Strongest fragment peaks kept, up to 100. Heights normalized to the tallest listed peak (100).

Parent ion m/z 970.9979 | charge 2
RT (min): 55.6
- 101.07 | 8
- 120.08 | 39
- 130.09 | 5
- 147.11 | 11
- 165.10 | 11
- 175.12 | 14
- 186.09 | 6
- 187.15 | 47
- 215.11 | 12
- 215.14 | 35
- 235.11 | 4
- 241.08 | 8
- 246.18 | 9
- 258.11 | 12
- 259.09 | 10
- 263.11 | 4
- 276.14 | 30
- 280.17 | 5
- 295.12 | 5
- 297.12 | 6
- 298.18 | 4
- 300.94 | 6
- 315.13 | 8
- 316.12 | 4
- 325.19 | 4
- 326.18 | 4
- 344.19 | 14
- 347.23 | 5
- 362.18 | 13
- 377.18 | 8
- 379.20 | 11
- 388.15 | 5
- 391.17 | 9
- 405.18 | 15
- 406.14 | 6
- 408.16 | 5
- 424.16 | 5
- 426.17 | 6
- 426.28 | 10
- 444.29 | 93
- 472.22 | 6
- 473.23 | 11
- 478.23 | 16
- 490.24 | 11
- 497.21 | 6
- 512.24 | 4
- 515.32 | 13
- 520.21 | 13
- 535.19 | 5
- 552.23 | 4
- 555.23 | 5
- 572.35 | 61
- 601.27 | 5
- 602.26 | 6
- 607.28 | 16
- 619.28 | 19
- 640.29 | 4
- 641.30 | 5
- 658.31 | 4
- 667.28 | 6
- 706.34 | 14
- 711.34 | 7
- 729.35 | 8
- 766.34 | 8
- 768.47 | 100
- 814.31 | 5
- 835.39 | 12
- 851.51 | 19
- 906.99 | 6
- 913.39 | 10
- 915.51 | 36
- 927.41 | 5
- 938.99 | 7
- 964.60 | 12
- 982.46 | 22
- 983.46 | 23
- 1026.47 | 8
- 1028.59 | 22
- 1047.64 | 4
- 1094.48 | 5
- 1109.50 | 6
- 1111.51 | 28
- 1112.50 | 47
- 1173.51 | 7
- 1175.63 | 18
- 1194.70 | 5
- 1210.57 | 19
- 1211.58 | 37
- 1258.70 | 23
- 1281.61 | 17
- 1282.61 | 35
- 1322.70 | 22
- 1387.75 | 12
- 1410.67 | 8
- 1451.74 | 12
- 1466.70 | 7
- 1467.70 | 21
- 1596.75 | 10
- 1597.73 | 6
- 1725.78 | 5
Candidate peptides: {"VDFQEFM[+15.9949]IM[+15.9949]PVGAPTVK": "90%"}
Formula: C88H137N19O26S2
Precursor mass error: +20.0 ppm
Matched intensity: 49%
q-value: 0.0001
Precursor neutral mass: 1939.981 Da
Order not shown by the fragments: V1-D2, P10-V11
Ions assigned:
y8+	768.47
y4+	444.29
y6+	572.35
imm F	120.08
y9+	915.51
y12-CH4SO+	1258.70
y10+	1028.59
y12+	1322.70
y9-CH4SO+	851.51
b5+	619.28
y11+	1175.63
int FQE	405.18
int DFQE	520.21
b3+	362.18
y5+	515.32
y13+	1451.74
y10-CH4SO+	964.60
b2+	215.11
y13-CH4SO+	1387.75
y1+	147.11
b4+	490.24
b7+	913.39
y4-H2O+	426.28
int DFQ	391.17
y2+	246.18
imm Q	101.07
b8+	1026.47
b9+	1173.51
precursor-CH4SO++	938.99
b5-NH3+	602.26
b4-H2O+	472.22
b9-CH4SO+	1109.50
int PTV-H2O	280.17
b5-H2O+	601.27
y1-NH3+	130.09
int EFM[+15.9949]	424.16
y3+	347.23
int PTV	298.18
int PVGA	325.19
Probable co-eluting peptide: TLEEGQAVEFEVETSDR (2+), giving y1+ 175.12, b2+ 215.14, b3+ 344.19, y3+ 377.18, b4+ 473.23, y4+ 478.23, y5+ 607.28, b6+ 658.31, y6+ 706.34, b7+ 729.35, y7+ 835.39, y8+ 982.46, y10+ 1210.57, y11+ 1281.61, y13+ 1466.70

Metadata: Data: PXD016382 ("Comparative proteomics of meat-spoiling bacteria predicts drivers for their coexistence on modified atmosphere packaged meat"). Sample details: material: bacterial cells; medium: meat simulation medium; time: exponential growth phase. Digestion was done with trypsin. Instrument: Q Exactive HF-X (fragmentation by HCD).